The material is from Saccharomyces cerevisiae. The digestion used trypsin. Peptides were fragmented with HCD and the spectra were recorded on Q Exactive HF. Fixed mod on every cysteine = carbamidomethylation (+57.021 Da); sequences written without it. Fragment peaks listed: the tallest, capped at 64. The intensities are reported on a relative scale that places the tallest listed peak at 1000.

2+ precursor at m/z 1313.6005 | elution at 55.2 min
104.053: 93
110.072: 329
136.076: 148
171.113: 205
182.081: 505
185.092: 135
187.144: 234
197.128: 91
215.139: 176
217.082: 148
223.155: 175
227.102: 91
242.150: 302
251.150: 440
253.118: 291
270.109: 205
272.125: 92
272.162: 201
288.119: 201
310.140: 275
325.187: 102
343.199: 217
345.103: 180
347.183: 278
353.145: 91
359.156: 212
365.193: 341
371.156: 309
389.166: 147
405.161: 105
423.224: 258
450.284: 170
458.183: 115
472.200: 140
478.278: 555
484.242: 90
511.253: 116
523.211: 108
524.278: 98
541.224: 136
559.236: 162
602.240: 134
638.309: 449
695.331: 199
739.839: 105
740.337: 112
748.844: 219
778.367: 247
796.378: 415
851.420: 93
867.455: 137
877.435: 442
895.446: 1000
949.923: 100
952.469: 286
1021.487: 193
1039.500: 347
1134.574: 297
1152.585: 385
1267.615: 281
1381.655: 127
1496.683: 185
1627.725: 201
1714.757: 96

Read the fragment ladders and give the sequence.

Given a precursor m/z of 1313.6005 and a charge of 2+, the neutral mass equals 2625.186 Da.

Start at 19.018 (water plus a proton) and follow the y series from the C-terminus:
y1 182.081: +163.063 = Y
y2 253.118: +71.037 = A
y3 310.140: +57.022 = G
y4 423.224: +113.084 = L/I
y5 524.278: +101.054 = T
From the last y ion to the intact peptide (MH+): 2101.92 = a gap that this step does not resolve

With a proton (1.007) as the starting point, the b ladder from the N-terminus reads:
b2 251.150: +250.143 = tentatively H + L/I, order unknown
b3 365.193: +114.043 = N
b4 478.278: +113.085 = L/I
b5 638.309: +160.031 = C(+57.02)
b6 695.331: +57.022 = G
b7 796.378: +101.047 = T
b8 895.446: +99.068 = V
b9 952.469: +57.023 = G
b10 1039.500: +87.031 = S
b11 1152.585: +113.085 = L/I
b12 1267.615: +115.030 = D
b13 1381.655: +114.040 = N
b14 1496.683: +115.028 = D
b15 1627.725: +131.042 = M
b16 1714.757: +87.032 = S

The complement of y 524.278 lies 388.17 from b 1714.757: a gap that this step does not resolve

These steps get as far as {250.143}NLCGTVGSLDNDMS{388.17}TLGAY, leaving the gaps open. L is written for L/I.

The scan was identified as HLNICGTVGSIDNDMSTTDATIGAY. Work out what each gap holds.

HL weighs 250.143, for the gap of 250.143.
TTDA weighs 388.159, for the gap of 388.17.
Whole peptide: calculated 2625.169 Da, measured 2625.186.

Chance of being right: 90%
Annotation: {"y1": 182.081, "y2": 253.118, "y3": 310.140, "y4": 423.224, "y5": 524.278, "b2": 251.150, "b3": 365.193, "b4": 478.278, "b5": 638.309, "b6": 695.331, "b7": 796.378, "b8": 895.446, "b9": 952.469, "b10": 1039.500, "b11": 1152.585, "b12": 1267.615, "b13": 1381.655, "b14": 1496.683, "b14++": 748.844, "b15": 1627.725, "b16": 1714.757, "b3-H2O": 347.183, "b7-H2O": 778.367, "b8-H2O": 877.435, "b10-H2O": 1021.487, "b11-H2O": 1134.574, "b14-H2O++": 739.839, "b14-NH3++": 740.337, "b18-H2O++": 949.923, "a2": 223.155, "a4": 450.284, "a8": 867.455, "internal-IG": 171.113, "internal-TI-CO": 187.144, "internal-TI-H2O": 197.128, "internal-TI": 215.139, "internal-TD": 217.082, "internal-IGA": 242.150, "internal-TDA-H2O": 270.109, "internal-TIG": 272.162, "internal-TDA": 288.119, "internal-ATIG": 343.199, "internal-DND": 345.103, "internal-TTDA": 389.166, "internal-STTD": 405.161, "M immonium": 104.053, "H immonium": 110.072, "Y immonium": 136.076}